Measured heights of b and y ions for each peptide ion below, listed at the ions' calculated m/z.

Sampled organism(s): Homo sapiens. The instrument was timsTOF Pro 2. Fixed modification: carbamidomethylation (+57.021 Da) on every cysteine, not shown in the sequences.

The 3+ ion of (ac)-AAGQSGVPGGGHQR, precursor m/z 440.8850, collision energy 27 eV
303.178 477 y2
440.236 774 y3
476.241 504 y10^2
540.271 999 y11^2
568.781 905 y12^2
604.300 625 y13^2
710.347 603 b8
824.390 639 b10
1018.470 437 b12
1079.534 562 y11

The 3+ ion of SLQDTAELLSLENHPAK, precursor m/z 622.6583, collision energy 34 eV
315.203 442 y3
329.182 683 b3
404.719 959 y7^2
444.209 736 b4
448.235 430 y8^2
452.262 456 y4
504.777 666 y9^2
545.257 626 b5
561.319 175 y10^2
566.305 924 y5
616.294 846 b6
625.841 355 y11^2
661.359 605 y12^2
695.347 986 y6
711.883 517 y13^2
745.336 337 b7
769.396 999 y14^2
808.431 670 y7
824.912 789 b15^2
833.426 907 y15^2
895.463 661 y8
1008.547 605 y9
1121.631 451 y10

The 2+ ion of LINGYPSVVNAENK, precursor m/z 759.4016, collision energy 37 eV
227.175 268 b2
341.218 248 b3
398.240 320 b4
461.235 195 y4
561.303 282 b5
575.278 180 y5
658.356 147 b6
674.347 241 y6
745.388 324 b7
773.415 208 y7
844.456 83 b8
860.447 162 y8
957.500 999 y9
1057.568 51 b10
1120.563 243 y10
1177.585 99 y11
1257.647 116 b12
1291.628 216 y12

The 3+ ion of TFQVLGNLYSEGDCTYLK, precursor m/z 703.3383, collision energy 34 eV
249.123 284 b2
377.182 592 b3
423.260 397 y3
428.697 245 y7^2
476.250 905 b4
524.308 543 y4
536.734 425 y9^2
589.334 505 b5
618.266 301 y10^2
646.356 317 b6
674.808 282 y11^2
684.339 299 y5
760.340 266 y13^2
760.399 879 b7
799.365 266 y6
816.882 308 y14^2
856.387 686 y7
873.483 896 b8
930.446 284 y16^2
985.430 226 y8
1036.546 179 b9
1072.462 999 y9
1235.525 122 y10

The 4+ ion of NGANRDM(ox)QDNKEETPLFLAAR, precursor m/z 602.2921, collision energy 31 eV
317.193 336 y3
394.245 761 y7^2
430.277 999 y4
444.769 605 y8^2
577.346 856 y5
630.773 479 b11^2
690.430 390 y6
759.815 569 b13^2
787.482 726 y7
810.339 690 b14^2
858.866 497 b15^2
915.408 811 b16^2

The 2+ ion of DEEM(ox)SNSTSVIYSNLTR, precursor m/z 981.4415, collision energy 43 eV
245.077 584 b2
374.119 969 b3
503.294 799 y4
521.155 370 b4
590.326 821 y5
608.187 696 b5
722.230 999 b6
753.389 947 y6
809.262 548 b7
866.473 762 y7
965.541 674 y8
1052.573 155 y9
1096.410 303 b10
1153.621 880 y10
1209.494 207 b11
1240.653 215 y11
1372.557 385 b12

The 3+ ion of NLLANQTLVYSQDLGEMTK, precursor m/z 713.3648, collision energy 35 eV
412.255 540 b4
565.265 428 y5
678.349 999 y6
755.405 596 b7
793.376 515 y7
863.919 62 y15^2
868.489 720 b8
967.557 614 b9
1008.467 279 y9
1171.530 254 y10

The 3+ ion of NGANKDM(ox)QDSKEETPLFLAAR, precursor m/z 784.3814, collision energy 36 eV
243.109 999 b3
394.245 620 y7^2
430.277 391 y4
444.769 720 y8^2
495.701 125 b9^2
600.274 595 b6
667.786 595 b12^2
681.375 895 y12^2
690.430 450 y6
747.309 266 b7
782.831 716 b14^2
787.482 450 y7
802.918 491 y14^2
887.899 300 b16^2
888.530 383 y8
933.949 712 y16^2
990.395 370 b9
1017.573 346 y9
1055.018 50 y18^2
1146.615 500 y10
1274.710 391 y11

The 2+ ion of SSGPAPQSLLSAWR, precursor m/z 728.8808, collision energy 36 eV
329.146 558 b4
361.198 500 y2
400.183 742 b5
432.235 776 y3
497.235 393 b6
519.267 999 y4
625.294 145 b7
632.352 519 y5
712.326 616 b8
745.436 373 y6
825.410 349 b9
832.468 388 y7
938.494 461 b10
960.526 228 y8
1057.579 902 y9
1096.563 597 b12
1128.616 451 y10
1225.669 504 y11
1282.690 388 y12

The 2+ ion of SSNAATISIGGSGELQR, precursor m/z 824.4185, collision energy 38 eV
532.236 813 b6
645.320 999 b7
746.379 838 y7
803.401 567 y8
916.485 880 y9
1003.517 863 y10
1217.648 719 y12